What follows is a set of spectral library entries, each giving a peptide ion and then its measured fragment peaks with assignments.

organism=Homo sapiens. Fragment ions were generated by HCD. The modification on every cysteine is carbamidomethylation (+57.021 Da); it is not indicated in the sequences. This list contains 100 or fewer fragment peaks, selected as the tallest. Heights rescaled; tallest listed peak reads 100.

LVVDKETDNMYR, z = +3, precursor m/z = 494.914
129.103  47.2
130.087  1.7
136.076  4.9 [imm Y]
147.113  2.3
158.093  2.7 [y1-NH3]
169.098  5.3
171.150  5.8 [internal VV-CO]
175.119  14.3 [y1]
184.108  1.5
185.165  100.0 [a2]
187.108  8.1 [internal VD-CO]
195.113  2.9
199.145  1.7 [internal VV]
209.092  5.1
213.125  1.7
213.160  22.5 [b2]
215.103  4.9 [internal VD]
218.150  3.1
226.119  23.3
240.135  5.1 [internal KE-H2O]
244.130  13.6 [internal DK]
258.145  2.4 [internal KE]
277.154  1.7
321.156  4.4 [y2-NH3]
325.188  3.6
329.193  2.1
337.149  1.7
338.140  1.1
338.182  11.1 [y2]
343.197  3.1 [internal VDK]
355.162  4.7 [internal DKE-H2O]
373.173  4.8 [internal DKE]
436.220  2.1
454.231  6.4
469.224  7.5 [y3]
472.242  9.2 [internal VDKE]
474.223  2.4 [internal DKET]
519.739  1.7 [y8-H2O++]
520.232  1.8 [y8-NH3++]
528.744  10.3 [y8++]
566.241  3.4 [y4-NH3]
571.317  1.9
573.201  1.3
577.251  2.3 [y9-H2O++]
583.267  43.3 [y4]
586.259  5.5 [y9++]
589.247  2.5
626.789  2.1 [y10-H2O++]
627.288  2.4 [y10-H2O++ iso1]
635.792  7.4 [y10++]
670.307  1.6
681.263  1.4 [y5-NH3]
685.326  1.9 [y11++]
686.345  2.0
688.322  2.8
698.294  14.6 [y5]
755.318  1.7
773.412  1.4
781.328  2.3 [y6-H2O]
782.324  2.7
785.421  1.9
799.342  50.7 [y6]
910.373  8.5 [y7-H2O]
928.385  34.7 [y7]
1056.479  4.4 [y8]
1171.503  3.7 [y9]
1172.525  2.6
Confidence in the match: 99%

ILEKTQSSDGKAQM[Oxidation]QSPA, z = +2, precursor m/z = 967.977
121.632  7.0
122.934  6.6
129.102  52.8
144.125  6.6
153.446  6.5
187.108  100.0 [y2]
199.180  52.5 [a2]
216.100  6.6 [internal QS]
224.238  6.3
227.175  51.1 [b2]
240.134  72.2 [internal EK-H2O]
258.146  28.4 [internal EK]
274.140  35.0 [y3]
276.101  13.8 [internal QM[Oxidation]]
287.440  7.7
289.327  8.2
330.522  7.7
356.220  23.8 [b3]
363.129  21.3
484.312  20.5 [b4]
523.326  8.6
549.243  8.4 [y5]
567.345  17.6 [b5-H2O]
578.826  6.9
585.360  26.7 [b5]
586.598  8.8
655.725  7.9
713.413  29.9 [b6]
746.449  9.3
747.340  10.3
775.906  11.6
781.864  8.6 [y15-NH3++]
790.374  30.1 [y15++]
814.070  8.8
818.386  10.4
822.918  9.2
829.405  6.8
833.923  11.5
834.409  11.4
842.927  18.6
854.900  18.5 [y16++]
855.382  11.4
857.416  11.9
860.929  11.0
861.248  6.2
865.924  16.3 [b16-H2O++]
874.925  34.9 [b16++]
875.428  42.3 [b16++ iso1]
893.474  9.3
911.417  12.2
911.969  9.6
926.998  7.9
927.470  23.3
933.448  27.2 [y9]
935.980  51.1 [precursor-CH4SO++]
949.401  15.7
950.466  9.4
958.983  20.3 [precursor-H2O++]
959.460  32.6 [precursor-NH3++]
1002.515  28.9 [b9]
1036.392  8.1
1048.471  13.1 [y10]
1076.548  8.2
1135.503  19.5 [y11]
1148.958  8.8
1170.590  8.0 [b11-NH3]
1187.624  26.5 [b11]
1222.528  42.5 [y12]
1258.671  21.6 [b12]
1265.547  15.0
1332.638  8.0
1333.547  8.2 [y13-NH3]
1350.554  14.5
1386.726  26.9 [b13]
1433.638  13.6 [y14-H2O]
1451.635  40.6 [y14]
1533.781  9.3 [b14]
1580.600  11.1
1597.824  8.5 [b15-CH4SO]
1644.726  8.1
1685.881  8.0
1758.837  7.8
Confidence in the match: 99%

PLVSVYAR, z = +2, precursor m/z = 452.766
120.081  1.3
175.119  5.7 [y1]
183.149  100.0 [a2]
187.107  1.3 [internal VS]
204.086  1.1
211.144  80.3 [b2]
213.160  1.3 [internal LV]
310.213  15.0 [b3]
311.212  1.2
369.125  1.9
377.422  1.0
379.235  1.6 [b4-H2O]
392.191  2.1 [y3-NH3]
397.246  1.2 [b4]
409.219  8.7 [y3]
411.173  2.2
413.625  1.0
454.973  2.1
481.389  1.3
508.288  8.1 [y4]
595.320  66.6 [y5]
606.386  1.4
676.379  1.8 [y6-H2O]
694.389  97.0 [y6]
696.403  2.5
807.472  18.7 [y7]
Confidence in the match: 99%